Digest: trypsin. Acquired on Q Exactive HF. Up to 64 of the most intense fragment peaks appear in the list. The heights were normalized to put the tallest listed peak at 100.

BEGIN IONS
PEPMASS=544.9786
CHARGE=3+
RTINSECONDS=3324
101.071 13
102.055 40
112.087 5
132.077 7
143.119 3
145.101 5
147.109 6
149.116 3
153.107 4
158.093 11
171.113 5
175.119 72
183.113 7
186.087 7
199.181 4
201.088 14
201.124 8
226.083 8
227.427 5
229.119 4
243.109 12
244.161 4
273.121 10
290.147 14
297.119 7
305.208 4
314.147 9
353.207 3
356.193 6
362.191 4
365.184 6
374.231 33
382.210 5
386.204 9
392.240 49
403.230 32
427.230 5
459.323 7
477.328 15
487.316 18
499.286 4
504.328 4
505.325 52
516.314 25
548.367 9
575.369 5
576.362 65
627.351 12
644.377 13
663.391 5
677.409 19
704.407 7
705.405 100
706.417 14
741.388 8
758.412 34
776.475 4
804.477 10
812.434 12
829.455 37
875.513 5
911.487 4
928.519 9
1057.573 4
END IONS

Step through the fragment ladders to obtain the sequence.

The precursor at m/z 544.9786, charge 3+, has a neutral mass of 1631.914 Da.

y ladder (C-terminus first), start = water + proton (19.018):
y1 175.119: +156.101 = R
y2 290.147: +115.028 = D
y3 403.230: +113.083 = L/I
y4 516.314: +113.084 = L/I
y5 644.377: +128.063 = Q
y6 758.412: +114.035 = N
y7 829.455: +71.043 = A
y8 928.519: +99.064 = V
y9 1057.573: +129.054 = E
Gap between the last y ion and the whole peptide (MH+): 575.35 = perhaps D + R, after taking off the terminal +304.21 (order unknown)

Here is the b series, read from the N-terminus and starting from a proton (1.007):
b1 392.240: +391.233 = S with the terminal +304.21
b2 505.325: +113.085 = L/I
b3 576.362: +71.037 = A
b4 705.405: +129.043 = E
b5 804.477: +99.072 = V
b6 875.513: +71.036 = A

The matched sequence, [+304.2054]-SLAEVANQLLDR, has a theoretical mass of 1631.915 Da. These steps cannot tell L from I.

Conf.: near certain
Ions assigned:
705.41 b4
175.12 y1
576.36 b3
505.33 b2
392.24 b1
102.06 imm(E)
829.46 y7
758.41 y6
403.23 y3
516.31 y4
677.41 a4
487.32 b2-H2O
477.33 a2
201.09 internal-AE
290.15 y2
644.38 y5
101.07 imm(Q)
812.43 y7-NH3
627.35 y5-NH3
243.11 internal-NQ
158.09 y1-NH3
804.48 b5
273.12 y2-NH3
548.37 a3
314.15 internal-ANQ
928.52 y8
386.20 y3-NH3
201.12 internal-EV-CO
741.39 y6-NH3
186.09 internal-AN
356.19 internal-NQL
112.09 imm(R-NH3)
875.51 b6
427.23 internal-ANQL
171.11 internal-VA
229.12 internal-EV
499.29 y4-NH3
1057.57 y9
911.49 y8-NH3
143.12 internal-VA-CO